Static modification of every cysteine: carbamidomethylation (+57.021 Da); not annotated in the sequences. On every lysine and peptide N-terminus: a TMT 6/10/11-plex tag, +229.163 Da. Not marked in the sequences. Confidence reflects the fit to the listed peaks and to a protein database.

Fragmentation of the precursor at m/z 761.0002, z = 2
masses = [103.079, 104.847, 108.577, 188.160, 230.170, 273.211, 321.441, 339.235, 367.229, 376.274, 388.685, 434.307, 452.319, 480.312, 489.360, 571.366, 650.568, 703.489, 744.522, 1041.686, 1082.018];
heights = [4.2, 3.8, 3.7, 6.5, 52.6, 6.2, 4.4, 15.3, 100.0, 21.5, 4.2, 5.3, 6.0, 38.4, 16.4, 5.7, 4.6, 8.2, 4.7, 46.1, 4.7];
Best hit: HIPLQTLLK (0.99)
Modified residues: only the fixed ones | Calculated mass: 1519.9856 Da | Share of listed intensity explained: 84% | Cleavages seen: 5 of 8 | Protein match: Tyrosine-protein kinase Mer (MERTK, Q12866) | Position in protein: 694-702 | Species: Homo sapiens | Measured neutral mass: 1519.986 Da | Residues the ladder does not order: P3-Q5, T6-L7
Ion assignments:
y1 376.274
y2 489.360
y4 703.489
y7 1041.686
b1 367.229
b2 480.312
a1 339.235
a2 452.319
tag ion 230.170

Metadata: Sample organism: Homo sapiens. Experimental condition: material: lysate mix of HEK293, K-562, HepG2 cells and placenta; method: kinobeads pull-down, TMT labelled. Enzyme: trypsin.